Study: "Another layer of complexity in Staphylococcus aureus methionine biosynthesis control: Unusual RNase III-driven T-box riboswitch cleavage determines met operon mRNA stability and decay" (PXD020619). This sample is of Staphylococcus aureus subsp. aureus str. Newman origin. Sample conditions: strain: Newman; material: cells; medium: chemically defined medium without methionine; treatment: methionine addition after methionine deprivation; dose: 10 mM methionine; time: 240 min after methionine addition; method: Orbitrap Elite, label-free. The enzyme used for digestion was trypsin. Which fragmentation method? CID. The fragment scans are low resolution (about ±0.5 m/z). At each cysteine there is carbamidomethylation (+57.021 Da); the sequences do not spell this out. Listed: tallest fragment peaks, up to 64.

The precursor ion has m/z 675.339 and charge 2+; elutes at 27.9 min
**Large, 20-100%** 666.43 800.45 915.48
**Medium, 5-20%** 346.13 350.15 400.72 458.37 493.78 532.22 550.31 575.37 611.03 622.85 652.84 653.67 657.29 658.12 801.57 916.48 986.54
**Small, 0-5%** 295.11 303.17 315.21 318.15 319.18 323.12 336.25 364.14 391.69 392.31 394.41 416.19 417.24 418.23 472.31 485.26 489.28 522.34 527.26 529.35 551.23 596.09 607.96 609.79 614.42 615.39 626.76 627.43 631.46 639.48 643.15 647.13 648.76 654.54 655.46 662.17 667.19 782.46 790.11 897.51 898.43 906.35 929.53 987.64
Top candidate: EAYAN[Deamidated]EGPTLKR (99%)
Modified residues: deamidation on N5 | Matched intensity: 71% | Bonds covered: 7 of 11 | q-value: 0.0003 | Protein: Large ribosomal subunit protein uL22 (rplV, A6QJ87) | Residues: 73-84
Matched peaks: precursor-H2O²⁺ at 666.43, y7 at 800.45, y8 at 915.48, y10²⁺ at 575.37, y7²⁺ at 400.72, y8²⁺ at 458.37, y7 13C at 801.57, y9 at 986.54, y11²⁺ at 611.03, y8 13C at 916.48, y9²⁺ at 493.78, b5 at 550.31, b3-H2O at 346.13, b5-H2O at 532.22, b3 at 364.14, y5 at 614.42, b4-H2O at 417.24, y3 at 416.19, y9 13C at 987.64, y8-H2O at 897.51, b5 13C at 551.23, y5 13C at 615.39